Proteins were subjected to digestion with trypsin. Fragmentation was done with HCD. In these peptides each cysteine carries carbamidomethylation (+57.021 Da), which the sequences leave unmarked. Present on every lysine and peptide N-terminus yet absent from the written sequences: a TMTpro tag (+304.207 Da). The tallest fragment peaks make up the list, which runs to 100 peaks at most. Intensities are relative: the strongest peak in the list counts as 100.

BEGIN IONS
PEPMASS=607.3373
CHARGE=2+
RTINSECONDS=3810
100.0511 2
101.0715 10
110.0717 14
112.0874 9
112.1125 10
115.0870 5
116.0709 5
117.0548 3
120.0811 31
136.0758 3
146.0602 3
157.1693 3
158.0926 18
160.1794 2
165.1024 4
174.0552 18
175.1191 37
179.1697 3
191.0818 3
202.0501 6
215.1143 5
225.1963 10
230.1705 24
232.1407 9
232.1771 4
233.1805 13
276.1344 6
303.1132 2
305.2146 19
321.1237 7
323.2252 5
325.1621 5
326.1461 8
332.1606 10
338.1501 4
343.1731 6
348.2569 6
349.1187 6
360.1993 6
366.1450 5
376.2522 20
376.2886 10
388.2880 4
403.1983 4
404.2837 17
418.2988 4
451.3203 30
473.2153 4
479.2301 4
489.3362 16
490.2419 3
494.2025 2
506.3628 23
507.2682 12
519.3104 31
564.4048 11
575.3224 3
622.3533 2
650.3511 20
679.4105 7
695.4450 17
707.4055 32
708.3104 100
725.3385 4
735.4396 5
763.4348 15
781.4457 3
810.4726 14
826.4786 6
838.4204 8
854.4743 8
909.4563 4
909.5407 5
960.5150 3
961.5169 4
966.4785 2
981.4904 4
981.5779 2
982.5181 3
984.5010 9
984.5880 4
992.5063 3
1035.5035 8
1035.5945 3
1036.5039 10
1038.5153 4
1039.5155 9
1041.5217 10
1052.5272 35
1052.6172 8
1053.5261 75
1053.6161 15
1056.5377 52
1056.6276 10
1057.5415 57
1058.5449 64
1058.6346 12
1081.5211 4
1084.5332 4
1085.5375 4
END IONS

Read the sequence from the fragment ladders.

Since the precursor at m/z 607.3373 has charge 2+, its neutral mass is 1212.660 Da.

y series, C-terminal residue first, counted from water plus a proton (19.018):
y1 175.1191: +156.1013 = R
y2 232.1407: +57.0216 = G
y3 360.1993: +128.0586 = Q
y4 507.2682: +147.0689 = F
y(n) 725.3385: +218.0703 = maybe A + M(+15.99), or M + S; order not shown
y(n) 838.4204: +113.0819 = L/I
Mass difference, last y ion to MH+: 375.25 = A with the terminal +304.21

b series, N-terminal residue first, counted from a proton (1.007):
b1 376.2522: +375.2449 = A with the terminal +304.21
b2 489.3362: +113.0840 = L/I
b(n) 707.4055: +218.0693 = maybe A + M(+15.99), or M + S; order not shown
b(n) 854.4743: +147.0688 = F
Delta mass, final b ion to full peptide (MH+ minus water): 341.18 = a stretch of undetermined residues

These singly charged ions give only part of the sequence: AL<gap 218.0693>FQGR. L stands for leucine or isoleucine, which have the same mass.

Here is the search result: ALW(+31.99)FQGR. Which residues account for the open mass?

218.0693: W(+31.99), 218.069 by calculation
Peptide mass: 1212.658 Da (calculated).

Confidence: good
What each peak is: y5-NH3 = 708.3104 | y1 = 175.1191 | b3 = 707.4055 | immonium F = 120.0811 | b1 = 376.2522 | intact tag = 305.2146 | y1-NH3 = 158.0926 | b2 = 489.3362 | y4 = 507.2682 | immonium Q = 101.0715 | immonium R-NH3 = 112.0874 | y2 = 232.1407 | y6 = 838.4204 | b4 = 854.4743 | a3 = 679.4105 | y3-NH3 = 343.1731 | y3 = 360.1993 | a1 = 348.2569 | a4 = 826.4786 | y2-NH3 = 215.1143 | internal-LW(+31.99)F = 479.2301 | y5 = 725.3385 | y4-NH3 = 490.2419 | internal-W(+31.99)FQ = 494.2025